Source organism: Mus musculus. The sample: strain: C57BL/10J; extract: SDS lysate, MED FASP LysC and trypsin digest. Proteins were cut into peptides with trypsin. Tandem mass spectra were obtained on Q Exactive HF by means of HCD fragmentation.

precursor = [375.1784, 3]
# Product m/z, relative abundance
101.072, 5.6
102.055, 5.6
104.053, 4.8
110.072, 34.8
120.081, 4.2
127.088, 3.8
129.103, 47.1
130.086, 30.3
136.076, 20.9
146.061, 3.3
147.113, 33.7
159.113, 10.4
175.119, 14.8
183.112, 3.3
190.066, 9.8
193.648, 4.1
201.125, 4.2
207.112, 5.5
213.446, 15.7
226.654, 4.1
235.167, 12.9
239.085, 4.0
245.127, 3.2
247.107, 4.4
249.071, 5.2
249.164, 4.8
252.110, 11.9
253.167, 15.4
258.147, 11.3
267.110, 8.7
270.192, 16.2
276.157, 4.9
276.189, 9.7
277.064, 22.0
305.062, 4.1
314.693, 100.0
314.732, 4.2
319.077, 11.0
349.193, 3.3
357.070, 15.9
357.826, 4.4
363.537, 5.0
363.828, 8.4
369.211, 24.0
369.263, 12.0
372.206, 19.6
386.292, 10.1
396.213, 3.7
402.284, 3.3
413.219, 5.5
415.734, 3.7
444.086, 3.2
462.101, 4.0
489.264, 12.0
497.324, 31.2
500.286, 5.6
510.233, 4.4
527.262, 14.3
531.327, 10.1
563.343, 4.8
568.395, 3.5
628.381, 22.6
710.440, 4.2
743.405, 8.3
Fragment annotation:
147.113  y1
402.284  y3
531.327  y4
628.381  y5
314.693  y5²⁺
743.405  y6
372.206  y6²⁺
129.103  y1-H2O
130.086  y1-NH3
190.066  a2
102.055  immonium E
136.076  immonium Y
Candidate: NCYDPERVK [very high, 99%]
Theoretical neutral mass: 1122.5128 Da
Precursor error: +0.5 ppm
Share of listed intensity explained: 41%
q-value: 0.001
Specificity: one end was not made by the enzyme
Order taken from the database: N1-Y3, R7-V8